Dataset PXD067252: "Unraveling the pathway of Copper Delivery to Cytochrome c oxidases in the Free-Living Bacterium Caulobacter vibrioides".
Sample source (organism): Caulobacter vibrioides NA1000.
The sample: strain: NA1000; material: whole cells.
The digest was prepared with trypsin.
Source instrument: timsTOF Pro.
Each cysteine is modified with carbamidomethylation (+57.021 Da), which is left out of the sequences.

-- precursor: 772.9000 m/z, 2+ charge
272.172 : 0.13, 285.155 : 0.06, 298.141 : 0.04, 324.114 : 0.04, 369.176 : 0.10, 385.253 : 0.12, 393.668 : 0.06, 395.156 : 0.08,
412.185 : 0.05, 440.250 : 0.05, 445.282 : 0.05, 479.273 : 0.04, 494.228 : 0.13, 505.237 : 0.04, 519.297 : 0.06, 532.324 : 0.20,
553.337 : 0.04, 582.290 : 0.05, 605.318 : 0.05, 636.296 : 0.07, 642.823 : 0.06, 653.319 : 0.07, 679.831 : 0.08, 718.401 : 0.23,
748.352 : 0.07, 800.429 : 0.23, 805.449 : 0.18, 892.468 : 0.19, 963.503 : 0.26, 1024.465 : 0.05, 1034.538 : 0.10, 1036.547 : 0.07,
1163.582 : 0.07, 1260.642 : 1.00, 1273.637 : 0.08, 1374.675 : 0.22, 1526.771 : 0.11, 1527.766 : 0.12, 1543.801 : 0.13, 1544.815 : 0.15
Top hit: GINPEAASSWFLPR
Match probability: 0.99
Next best: none found
Mods: none | Elemental formula: C71H105N19O20 | Theoretical neutral mass: 1543.7783 Da | Bond coverage: 11 of 13 | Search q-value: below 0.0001 | Protein's organism: Caulobacter vibrioides | Precursor neutral mass: 1543.785 Da | Residues the ladder does not order: G1-I2, P13-R14
Peak annotations:
y2	272.172
y3	385.253
y4	532.324
y5	718.401
y6	805.449
y7	892.468
y8	963.503
y9	1034.538
y10	1163.582
y11	1260.642
y12	1374.675
b3	285.155
b6	582.290
b7	653.319
b12	1273.637
b5-NH3	494.228
b7-NH3	636.296
int(PEA)	298.141
int(PEAA)	369.176
int(NPEA)	412.185